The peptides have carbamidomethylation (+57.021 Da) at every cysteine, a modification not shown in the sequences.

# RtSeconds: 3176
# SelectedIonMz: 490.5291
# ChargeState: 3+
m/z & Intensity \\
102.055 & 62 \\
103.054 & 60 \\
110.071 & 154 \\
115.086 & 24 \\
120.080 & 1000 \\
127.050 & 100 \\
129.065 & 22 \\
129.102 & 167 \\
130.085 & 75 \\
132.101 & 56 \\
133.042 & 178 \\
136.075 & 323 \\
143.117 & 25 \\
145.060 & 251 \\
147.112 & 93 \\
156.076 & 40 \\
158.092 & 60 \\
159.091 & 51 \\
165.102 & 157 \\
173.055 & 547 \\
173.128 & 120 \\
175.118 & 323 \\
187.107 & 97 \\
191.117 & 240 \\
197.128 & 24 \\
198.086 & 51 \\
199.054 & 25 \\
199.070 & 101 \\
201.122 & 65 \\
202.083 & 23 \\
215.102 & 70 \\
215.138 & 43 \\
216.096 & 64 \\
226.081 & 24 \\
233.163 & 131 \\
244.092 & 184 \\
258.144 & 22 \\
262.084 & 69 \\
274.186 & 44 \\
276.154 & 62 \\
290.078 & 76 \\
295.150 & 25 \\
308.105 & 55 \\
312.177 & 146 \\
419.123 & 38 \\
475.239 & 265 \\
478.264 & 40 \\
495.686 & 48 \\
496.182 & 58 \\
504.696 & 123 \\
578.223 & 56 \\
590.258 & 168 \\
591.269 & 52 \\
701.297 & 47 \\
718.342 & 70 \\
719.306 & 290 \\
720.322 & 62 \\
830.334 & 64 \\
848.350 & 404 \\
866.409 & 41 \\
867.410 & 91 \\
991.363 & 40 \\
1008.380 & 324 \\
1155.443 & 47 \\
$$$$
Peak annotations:
  175.12 y1
  312.18 y2
  475.24 y3
  590.26 y4
  719.31 y5
  848.35 y6
  1008.38 y7
  504.70 y7^2
  1155.44 y8
  578.22 y8^2
  173.06 b2
  244.09 b3
  158.09 y1-NH3
  295.15 y2-NH3
  701.30 y5-H2O
  830.33 y6-H2O
  991.36 y7-NH3
  495.69 y7-H2O^2
  496.18 y7-NH3^2
  226.08 b3-H2O
  145.06 a2
  216.10 a3
  129.07 GA internal
  262.08 CE-CO internal
  290.08 CE internal
  308.11 FC internal
  419.12 CEE internal
  102.06 imm E
  110.07 imm H
  120.08 imm F
  133.04 imm C(cam)
  136.08 imm Y
Best match: DGAAFCEEDYHR (confidence 99%)
Calculated monoisotopic mass: 1468.5677 Da
Matched intensity: 70%
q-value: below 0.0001
Observed mass: 1468.565 Da
Residues the ladder does not order: D1-G2

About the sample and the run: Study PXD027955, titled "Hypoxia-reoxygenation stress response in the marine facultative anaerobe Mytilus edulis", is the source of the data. This sample is of Mytilus edulis origin. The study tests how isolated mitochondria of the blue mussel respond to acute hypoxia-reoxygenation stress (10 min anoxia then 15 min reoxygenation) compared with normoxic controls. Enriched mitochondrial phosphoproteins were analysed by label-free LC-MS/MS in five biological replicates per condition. Sample details: material: digestive gland mitochondria; extract: phosphoprotein enrichment; treatment: normoxic control. Digested with trypsin. The mass spectrometer used for acquisition was Q Exactive.